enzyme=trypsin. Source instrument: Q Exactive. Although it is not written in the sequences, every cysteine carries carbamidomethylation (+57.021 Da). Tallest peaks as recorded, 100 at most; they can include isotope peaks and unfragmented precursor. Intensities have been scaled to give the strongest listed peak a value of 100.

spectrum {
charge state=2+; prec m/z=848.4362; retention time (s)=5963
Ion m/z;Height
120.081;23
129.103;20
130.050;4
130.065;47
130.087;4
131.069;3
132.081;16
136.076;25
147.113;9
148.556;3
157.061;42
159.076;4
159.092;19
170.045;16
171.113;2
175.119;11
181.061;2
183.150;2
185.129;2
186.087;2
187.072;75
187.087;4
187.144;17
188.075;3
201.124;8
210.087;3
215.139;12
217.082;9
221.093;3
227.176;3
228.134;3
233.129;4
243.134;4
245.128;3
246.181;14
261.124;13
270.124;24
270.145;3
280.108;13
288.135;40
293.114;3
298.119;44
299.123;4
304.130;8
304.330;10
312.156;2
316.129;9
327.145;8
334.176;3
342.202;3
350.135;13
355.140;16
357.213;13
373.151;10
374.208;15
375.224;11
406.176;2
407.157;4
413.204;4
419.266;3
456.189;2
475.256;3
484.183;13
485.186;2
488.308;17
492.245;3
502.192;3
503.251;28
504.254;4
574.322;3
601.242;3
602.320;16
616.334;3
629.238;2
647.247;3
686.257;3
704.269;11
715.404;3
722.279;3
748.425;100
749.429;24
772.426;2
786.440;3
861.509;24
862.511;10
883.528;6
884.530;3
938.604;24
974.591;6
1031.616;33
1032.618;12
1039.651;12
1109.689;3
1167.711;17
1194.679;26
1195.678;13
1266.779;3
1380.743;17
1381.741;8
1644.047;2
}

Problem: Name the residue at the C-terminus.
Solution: K, that is, lysine.

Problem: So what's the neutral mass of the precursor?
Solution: M = (m/z − 1.00728) × 2 = 1694.858 Da.

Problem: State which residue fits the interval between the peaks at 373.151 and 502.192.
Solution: The separation is 129.041, consistent with glutamate (E) at residue mass 129.043.

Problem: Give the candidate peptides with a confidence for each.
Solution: EWGEYGLLPYLEVK (confidence 99%)

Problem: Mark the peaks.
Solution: 129.103: y1-H2O | 130.087: y1-NH3 | 136.076: immonium Y | 147.113: y1 | 159.076: internal GE-CO | 159.092: immonium W | 171.113: internal GL | 187.072: internal GE | 188.075: internal GE M+1 | 215.139: internal LE-CO | 221.093: internal YG | 227.176: internal LL | 233.129: internal PY-CO | 243.134: internal LE | 246.181: y2 | 261.124: internal PY | 288.135: a2 | 293.114: internal EY | 298.119: b2-H2O | 299.123: b2-H2O M+1 | 316.129: b2 | 334.176: internal YGL | 342.202: internal LEV | 350.135: internal GEY | 355.140: b3-H2O | 357.213: y3-H2O | 373.151: b3 | 374.208: internal LPY | 375.224: y3 | 407.157: internal GEYG | 484.183: b4-H2O | 485.186: b4-H2O M+1 | 488.308: y4 | 502.192: b4 | 503.251: internal PYLE | 504.254: internal PYLE M+1 | 602.320: internal PYLEV | 647.247: b5-H2O | 704.269: b6-H2O | 722.279: b6 | 748.425: y6 | 749.429: y6 M+1 | 861.509: y7 | 862.511: y7 M+1 | 974.591: y8 | 1031.616: y9 | 1032.618: y9 M+1 | 1194.679: y10 | 1195.678: y10 M+1 | 1380.743: y12 | 1381.741: y12 M+1

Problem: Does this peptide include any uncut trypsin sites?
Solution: Missed cleavages: none.

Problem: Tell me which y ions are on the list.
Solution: y1, y2, y3, y4, y6, y7, y8, y9, y10 and y12.

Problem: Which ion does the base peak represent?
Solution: Ion: y6. m/z: 748.425. Corresponds to the last 6 residues (PYLEVK), charge 1+.

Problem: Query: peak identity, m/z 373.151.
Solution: Assignment for m/z 373.151: b3, i.e. the first 3 residues (EWG), charge 1+.